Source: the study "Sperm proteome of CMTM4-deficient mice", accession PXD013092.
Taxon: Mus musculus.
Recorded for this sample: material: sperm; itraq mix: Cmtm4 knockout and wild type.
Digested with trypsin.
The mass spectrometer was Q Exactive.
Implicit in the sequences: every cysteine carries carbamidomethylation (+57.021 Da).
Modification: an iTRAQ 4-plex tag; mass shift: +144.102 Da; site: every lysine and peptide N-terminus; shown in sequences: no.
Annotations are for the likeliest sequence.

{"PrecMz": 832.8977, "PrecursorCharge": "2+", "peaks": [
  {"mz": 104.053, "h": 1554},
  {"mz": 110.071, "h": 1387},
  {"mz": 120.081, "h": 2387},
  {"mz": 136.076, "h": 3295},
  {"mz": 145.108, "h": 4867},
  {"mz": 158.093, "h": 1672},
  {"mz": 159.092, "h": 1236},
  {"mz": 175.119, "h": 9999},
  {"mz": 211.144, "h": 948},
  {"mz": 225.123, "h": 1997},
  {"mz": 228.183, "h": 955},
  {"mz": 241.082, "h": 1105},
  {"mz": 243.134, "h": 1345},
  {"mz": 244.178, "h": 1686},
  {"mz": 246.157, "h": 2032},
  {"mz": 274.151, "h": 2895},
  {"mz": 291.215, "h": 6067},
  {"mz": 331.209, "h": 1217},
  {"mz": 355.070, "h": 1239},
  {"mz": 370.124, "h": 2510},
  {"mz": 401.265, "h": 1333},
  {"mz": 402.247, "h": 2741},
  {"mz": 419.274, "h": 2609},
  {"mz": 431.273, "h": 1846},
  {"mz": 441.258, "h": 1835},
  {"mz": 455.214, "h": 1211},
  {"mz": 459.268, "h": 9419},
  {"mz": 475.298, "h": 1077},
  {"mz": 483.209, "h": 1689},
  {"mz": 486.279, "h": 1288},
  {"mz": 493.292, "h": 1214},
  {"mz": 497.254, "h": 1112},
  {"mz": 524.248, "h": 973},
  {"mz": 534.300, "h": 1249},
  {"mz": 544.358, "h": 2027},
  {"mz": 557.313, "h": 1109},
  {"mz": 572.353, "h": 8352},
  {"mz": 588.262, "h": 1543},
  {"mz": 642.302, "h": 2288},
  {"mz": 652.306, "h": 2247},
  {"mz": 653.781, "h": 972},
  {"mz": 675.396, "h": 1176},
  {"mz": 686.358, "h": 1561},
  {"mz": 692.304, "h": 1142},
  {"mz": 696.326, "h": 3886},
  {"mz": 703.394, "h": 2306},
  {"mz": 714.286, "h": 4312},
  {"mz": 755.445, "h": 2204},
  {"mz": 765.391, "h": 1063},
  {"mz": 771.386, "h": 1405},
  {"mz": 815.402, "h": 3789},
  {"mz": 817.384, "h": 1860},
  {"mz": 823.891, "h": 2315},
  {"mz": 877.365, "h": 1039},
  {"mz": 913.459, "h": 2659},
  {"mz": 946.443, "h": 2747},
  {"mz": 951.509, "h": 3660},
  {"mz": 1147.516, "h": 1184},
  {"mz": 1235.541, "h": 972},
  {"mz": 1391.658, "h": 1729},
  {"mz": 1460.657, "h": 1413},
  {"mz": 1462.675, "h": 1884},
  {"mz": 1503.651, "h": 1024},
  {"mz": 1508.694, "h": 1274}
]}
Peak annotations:
- y1+, 175.119
- cleaved tag, 145.108
- b5+, 714.286
- y12++, 696.326
- y8+, 951.509
- imm Y, 136.076
- b1+, 274.151
- precursor-H2O++, 823.891
- y2+, 246.157
- y1-NH3+, 158.093
- imm M, 104.053
Assignment: EMTADQGLYMLAR + a sodium ion in place of a proton (+21.982 Da) (site open)
Match confidence: 40%
Could also be: none of these [60%]
Precursor neutral mass: 1663.781 Da